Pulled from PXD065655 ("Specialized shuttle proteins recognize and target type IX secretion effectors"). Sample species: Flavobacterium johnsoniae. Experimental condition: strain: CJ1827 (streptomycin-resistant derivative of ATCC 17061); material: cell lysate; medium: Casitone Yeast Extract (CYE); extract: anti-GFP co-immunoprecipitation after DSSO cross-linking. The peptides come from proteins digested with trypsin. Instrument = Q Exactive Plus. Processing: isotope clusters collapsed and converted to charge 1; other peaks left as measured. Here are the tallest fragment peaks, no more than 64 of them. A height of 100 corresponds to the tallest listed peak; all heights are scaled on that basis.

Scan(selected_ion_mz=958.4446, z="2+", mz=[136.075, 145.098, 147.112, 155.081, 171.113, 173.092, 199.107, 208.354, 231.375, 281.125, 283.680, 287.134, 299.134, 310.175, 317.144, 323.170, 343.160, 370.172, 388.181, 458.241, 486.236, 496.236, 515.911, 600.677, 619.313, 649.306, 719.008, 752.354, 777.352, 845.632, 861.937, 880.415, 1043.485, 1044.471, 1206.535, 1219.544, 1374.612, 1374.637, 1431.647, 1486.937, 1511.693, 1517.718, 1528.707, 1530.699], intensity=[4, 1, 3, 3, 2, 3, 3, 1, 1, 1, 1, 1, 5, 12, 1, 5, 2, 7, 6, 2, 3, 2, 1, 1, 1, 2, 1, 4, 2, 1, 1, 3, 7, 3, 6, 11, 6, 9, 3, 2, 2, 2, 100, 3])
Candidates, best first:
* TASGAPGPAYYQQQADYK | confident, 99%
Mods: none
Calculated mass: 1914.8748 Da
Backbone bonds with an ion: 12 of 17
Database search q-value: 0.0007
What each peak is: {"immonium Y": 136.075, "a2": 145.098, "y1": 147.112, "b2-H2O": 155.081, "b2": 173.092, "int(ASGA)": 287.134, "b4-H2O": 299.134, "y2": 310.175, "b4": 317.144, "int(APGP)": 323.170, "b5-H2O": 370.172, "b5": 388.181, "int(PGPAY)": 486.236, "y4": 496.236, "y6": 752.354, "y7": 880.415, "y8": 1043.485, "y9": 1206.535, "y11": 1374.637, "y12": 1431.647, "y13-NH3": 1511.693, "y13": 1528.707}